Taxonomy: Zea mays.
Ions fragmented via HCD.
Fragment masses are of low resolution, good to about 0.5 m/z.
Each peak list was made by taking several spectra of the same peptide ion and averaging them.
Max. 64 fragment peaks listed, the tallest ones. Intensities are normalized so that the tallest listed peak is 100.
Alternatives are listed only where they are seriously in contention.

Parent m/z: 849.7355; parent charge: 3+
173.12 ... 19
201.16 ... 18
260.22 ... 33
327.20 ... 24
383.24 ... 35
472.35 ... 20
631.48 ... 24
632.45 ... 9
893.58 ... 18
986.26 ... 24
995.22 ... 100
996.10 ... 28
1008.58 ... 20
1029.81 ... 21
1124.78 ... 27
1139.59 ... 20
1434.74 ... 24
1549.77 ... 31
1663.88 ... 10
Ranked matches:
#1 ADITASPTQLN(+0.98)GTHMDFDELEIK - 0.85
#2 another sequence or form - 0.15
Modified residues: deamidation on N11 | Calculated monoisotopic mass: 2546.1846 Da | Backbone bonds with an ion: 11 of 22 | Residues the ladder does not order: A1-I3, P7-L10, G12-H14, F17-D18, E19-E21, I22-K23
Annotation:
173.12 ... 19 = none
201.16 ... 18 = b_4++
260.22 ... 33 = y_2
327.20 ... 24 = none
383.24 ... 35 = b_4-H2O
472.35 ... 20 = b_5
631.48 ... 24 = y_5
632.45 ... 9 = y_5 isotope
893.58 ... 18 = y_7
986.26 ... 24 = y_17-H2O++
995.22 ... 100 = y_17++
996.10 ... 28 = none
1008.58 ... 20 = y_8
1029.81 ... 21 = y_18-H2O++
1124.78 ... 27 = y_20++
1139.59 ... 20 = y_9
1434.74 ... 24 = y_12
1549.77 ... 31 = y_13
1663.88 ... 10 = none